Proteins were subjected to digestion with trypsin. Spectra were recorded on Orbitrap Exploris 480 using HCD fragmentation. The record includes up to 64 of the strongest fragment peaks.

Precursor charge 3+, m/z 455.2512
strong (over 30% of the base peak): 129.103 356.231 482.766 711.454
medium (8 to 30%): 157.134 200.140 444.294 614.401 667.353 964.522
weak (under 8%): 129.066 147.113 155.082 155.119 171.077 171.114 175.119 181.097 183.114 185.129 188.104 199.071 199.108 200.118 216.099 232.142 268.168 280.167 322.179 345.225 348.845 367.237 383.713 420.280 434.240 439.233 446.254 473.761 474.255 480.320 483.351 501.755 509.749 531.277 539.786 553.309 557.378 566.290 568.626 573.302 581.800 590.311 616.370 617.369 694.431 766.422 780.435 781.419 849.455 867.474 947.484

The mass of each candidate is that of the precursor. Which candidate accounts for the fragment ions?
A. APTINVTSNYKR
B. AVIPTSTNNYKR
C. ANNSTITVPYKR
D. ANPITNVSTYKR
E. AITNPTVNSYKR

E; AITNPTVNSYKR. Matched b and y ions per candidate: 4 for A, 2 for B, 1 for C, 3 for D and 12 for E.

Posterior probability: 99%
Peaks accounted for: {"482.766": "y8(2+)", "157.134": "a2", "964.522": "y8", "667.353": "y5", "867.474": "y7", "185.129": "b2", "766.422": "y6", "268.168": "b3-18", "175.119": "y1", "539.786": "y9(2+)", "434.240": "y7(2+)", "553.309": "y4", "474.255": "y8-17(2+)", "473.761": "y8-18(2+)", "531.277": "y9-17(2+)", "590.311": "y10(2+)", "383.713": "y6(2+)", "581.800": "y10-17(2+)", "849.455": "y7-18"}